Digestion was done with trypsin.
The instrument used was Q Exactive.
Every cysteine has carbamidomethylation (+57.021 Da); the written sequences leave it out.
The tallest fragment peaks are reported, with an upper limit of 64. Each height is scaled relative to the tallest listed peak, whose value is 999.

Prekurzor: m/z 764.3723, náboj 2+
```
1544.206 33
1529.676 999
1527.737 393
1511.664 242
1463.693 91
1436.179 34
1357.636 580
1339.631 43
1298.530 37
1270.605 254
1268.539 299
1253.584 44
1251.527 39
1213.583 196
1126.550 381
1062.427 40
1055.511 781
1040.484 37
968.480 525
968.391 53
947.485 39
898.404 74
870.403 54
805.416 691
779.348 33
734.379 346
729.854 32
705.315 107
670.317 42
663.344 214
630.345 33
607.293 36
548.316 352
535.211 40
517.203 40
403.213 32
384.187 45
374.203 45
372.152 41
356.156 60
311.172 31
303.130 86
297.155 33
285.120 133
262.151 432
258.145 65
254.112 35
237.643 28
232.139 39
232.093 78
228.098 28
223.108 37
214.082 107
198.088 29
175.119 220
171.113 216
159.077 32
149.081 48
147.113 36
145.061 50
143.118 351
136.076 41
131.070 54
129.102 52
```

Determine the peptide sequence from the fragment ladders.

Since the precursor at m/z 764.3723 has charge 2+, its neutral mass is 1526.730 Da.

y ions in order from the C-terminus, measured from water plus a proton (19.018):
y1 175.119: +156.101 = R
y? 548.316: +373.197 = a gap, left open
y? 663.344: +115.028 = D
y? 734.379: +71.035 = A
y? 805.416: +71.037 = A
y? 968.480: +163.064 = Y
y? 1055.511: +87.031 = S
y? 1126.550: +71.039 = A
y? 1213.583: +87.033 = S
y? 1270.605: +57.022 = G
y? 1357.636: +87.031 = S
Last y -> MH+ (whole peptide): 170.10 = maybe A + V, or G + L/I; order not shown

Starting from a proton (1.007), the b series reads from the N-terminus:
b2 171.113: +170.106 = maybe A + V, or G + L/I; order not shown
b3 258.145: +87.032 = S

What the steps support is [170.106]SGSASYAAD[373.197]R; they leave the rest open.

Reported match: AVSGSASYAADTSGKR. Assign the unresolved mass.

The gap of 170.106 is AV, calculated 170.106.
The gap of 373.197 is TSGK, calculated 373.196.
The peptide's calculated mass is 1526.732 Da.

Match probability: 99%
Assigned peaks:
m/z 136.08: imm. Y
m/z 143.12: a2
m/z 145.06: int SG
m/z 159.08: int SA
m/z 171.11: b2
m/z 175.12: y1
m/z 214.08: int SGS-H2O
m/z 232.09: int SGS
m/z 258.15: b3
m/z 297.16: b4-H2O
m/z 303.13: int SGSA
m/z 374.20: int TSGK
m/z 384.19: b5-H2O
m/z 403.21: y8++
m/z 548.32: y5
m/z 607.29: y12++
m/z 663.34: y6
m/z 670.32: y14-H2O++
m/z 705.32: b8-H2O
m/z 734.38: y7
m/z 805.42: y8
m/z 968.48: y9
m/z 1055.51: y10
m/z 1126.55: y11
m/z 1213.58: y12
m/z 1253.58: y13-NH3
m/z 1270.61: y13
m/z 1339.63: y14-H2O
m/z 1357.64: y14
m/z 1527.74: prec